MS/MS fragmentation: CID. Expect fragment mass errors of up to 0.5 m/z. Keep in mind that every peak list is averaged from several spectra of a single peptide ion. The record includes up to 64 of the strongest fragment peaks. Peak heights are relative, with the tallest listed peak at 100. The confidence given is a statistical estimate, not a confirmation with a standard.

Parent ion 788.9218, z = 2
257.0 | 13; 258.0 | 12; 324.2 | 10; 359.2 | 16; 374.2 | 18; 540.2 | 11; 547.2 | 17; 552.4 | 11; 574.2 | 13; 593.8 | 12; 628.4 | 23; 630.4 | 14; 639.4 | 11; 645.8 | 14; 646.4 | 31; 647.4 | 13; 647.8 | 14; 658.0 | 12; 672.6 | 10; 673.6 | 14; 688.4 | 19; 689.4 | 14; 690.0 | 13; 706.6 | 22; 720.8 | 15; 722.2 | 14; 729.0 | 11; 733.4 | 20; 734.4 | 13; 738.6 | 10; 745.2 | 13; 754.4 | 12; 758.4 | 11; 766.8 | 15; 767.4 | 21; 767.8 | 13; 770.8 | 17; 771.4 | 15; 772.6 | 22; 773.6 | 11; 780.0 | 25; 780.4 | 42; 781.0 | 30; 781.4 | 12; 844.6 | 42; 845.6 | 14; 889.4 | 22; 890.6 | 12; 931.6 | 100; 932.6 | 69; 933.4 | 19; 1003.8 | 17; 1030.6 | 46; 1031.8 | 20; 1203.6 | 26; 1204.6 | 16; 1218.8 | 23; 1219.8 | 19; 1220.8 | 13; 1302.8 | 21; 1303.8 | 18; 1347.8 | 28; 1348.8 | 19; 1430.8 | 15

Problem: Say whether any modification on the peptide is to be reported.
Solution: None.

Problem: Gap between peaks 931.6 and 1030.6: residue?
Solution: Observed difference: 99.0. Matching residue: valine (V). Residue mass: 99.1.

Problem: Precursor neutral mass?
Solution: M = (m/z − 1.00728) × 2 = 1575.829 Da.

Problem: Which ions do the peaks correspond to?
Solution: 374.2: y3; 574.2: y5; 688.4: y6; 844.6: y8; 931.6: y9; 1030.6: y10; 1218.8: y12; 1347.8: y13; 738.6: y14^2+; 359.2: b3; 547.2: b5; 646.4: b6; 733.4: b7; 889.4: b9; 1203.6: b12; 1302.8: b13; 1430.8: b14; 628.4: b6-H2O; 780.4: precursor-H2O^2+; 647.4: b6 iso1; 734.4: b7 iso1; 845.6: y8 iso1; 890.6: b9 iso1; 932.6: y9 iso1; 1204.6: b12 iso1; 1219.8: y12 iso1; 1303.8: b13 iso1; 1348.8: y13 iso1

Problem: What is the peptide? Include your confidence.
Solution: TKEGMVSGVNTVVQK (prob. 0.99)

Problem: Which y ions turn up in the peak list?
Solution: y3, y5, y6, y8, y9, y10, y12, y13 and y14.

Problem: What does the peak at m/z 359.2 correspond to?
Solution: The peak at m/z 359.2 comes from b3, that is, the first 3 residues (TKE), charge 1+.

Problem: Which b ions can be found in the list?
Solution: b3, b5, b6, b7, b9, b12, b13 and b14.